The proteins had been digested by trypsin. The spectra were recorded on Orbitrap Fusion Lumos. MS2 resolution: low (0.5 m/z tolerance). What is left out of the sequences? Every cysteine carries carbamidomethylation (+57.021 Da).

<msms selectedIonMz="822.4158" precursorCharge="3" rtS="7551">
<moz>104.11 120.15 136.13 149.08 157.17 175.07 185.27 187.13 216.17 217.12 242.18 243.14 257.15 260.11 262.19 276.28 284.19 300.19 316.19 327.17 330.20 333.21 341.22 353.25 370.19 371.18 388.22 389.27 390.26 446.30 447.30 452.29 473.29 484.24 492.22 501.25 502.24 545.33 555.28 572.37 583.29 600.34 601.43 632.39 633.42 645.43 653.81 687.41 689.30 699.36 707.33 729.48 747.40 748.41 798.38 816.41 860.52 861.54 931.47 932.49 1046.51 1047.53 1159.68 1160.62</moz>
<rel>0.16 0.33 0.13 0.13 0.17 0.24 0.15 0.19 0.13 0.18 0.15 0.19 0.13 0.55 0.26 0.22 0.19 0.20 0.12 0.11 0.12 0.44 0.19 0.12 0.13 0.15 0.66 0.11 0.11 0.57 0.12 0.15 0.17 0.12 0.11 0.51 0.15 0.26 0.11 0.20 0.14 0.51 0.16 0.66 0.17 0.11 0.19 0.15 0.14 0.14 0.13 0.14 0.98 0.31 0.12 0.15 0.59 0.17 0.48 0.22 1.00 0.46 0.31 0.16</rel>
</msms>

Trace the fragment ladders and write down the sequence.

A neutral mass of 2464.226 Da follows from the precursor at m/z 822.4158 with charge 3+.

From the C-terminus, the y series, with water plus one proton (19.018) as its origin:
y1 175.07: +156.05 = R
y2 262.19: +87.12 = S
y3 333.21: +71.02 = A
y4 446.30: +113.09 = L/I
y5 545.33: +99.03 = V
y6 632.39: +87.06 = S
y7 747.40: +115.01 = D
y8 860.52: +113.12 = L/I
y9 931.47: +70.95 = A
y10 1046.51: +115.04 = D
y11 1159.68: +113.17 = L/I
Beyond the last y ion, up to the whole peptide (MH+): 1305.55 = a gap, not read here

b fragments, read from the N-terminus, starting with one proton (1.007):
b2 260.11: +259.10 = a gap, perhaps C(+57.02) + V, or K/Q + M
b3 388.22: +128.11 = K/Q
b4 501.25: +113.03 = L/I
b5 600.34: +99.09 = V
b6 687.41: +87.07 = S
b7 816.41: +129.00 = E

Joining the ladders at b 816.41 and y 1159.68: 490.15 = a gap, not read here

Combined: [259.10 Da](K/Q)LVSE[490.15 Da]LDALDSVLASR. These steps give only the mass of each gap. Leu and Ile weigh the same, so both are written L.

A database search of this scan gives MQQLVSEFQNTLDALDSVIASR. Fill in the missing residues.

MQ weighs 259.099, for the gap of 259.10.
FQNT weighs 490.218, for the gap of 490.15.
The whole peptide comes to 2464.227 Da, against 2464.226 measured.

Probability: 99%
Peak annotations: 175.07: y1 +R; 262.19: y2 +S; 333.21: y3 +A; 446.30: y4 +I; 545.33: y5 +V; 632.39: y6 +S; 747.40: y7 +D; 860.52: y8 +L; 931.47: y9 +A; 1046.51: y10 +D; 1159.68: y11 +L; 260.11: b2 +MQ; 388.22: b3 +Q; 501.25: b4 +L; 600.34: b5 +V; 687.41: b6 +S; 816.41: b7 +E; 653.81: b11++; 157.17: y1-H2O; 316.19: y3-NH3; 243.14: b2-NH3; 370.19: b3-H2O; 371.18: b3-NH3; 484.24: b4-NH3; 583.29: b5-NH3; 798.38: b7-H2O; 473.29: a4; 572.37: a5; 104.11: Imm-M; 120.15: Imm-F; 389.27: b3 isotope; 447.30: y4 isotope; 502.24: b4 isotope; 601.43: b5 isotope; 633.42: y6 isotope; 748.41: y7 isotope; 861.54: y8 isotope; 932.49: y9 isotope; 1047.53: y10 isotope; 1160.62: y11 isotope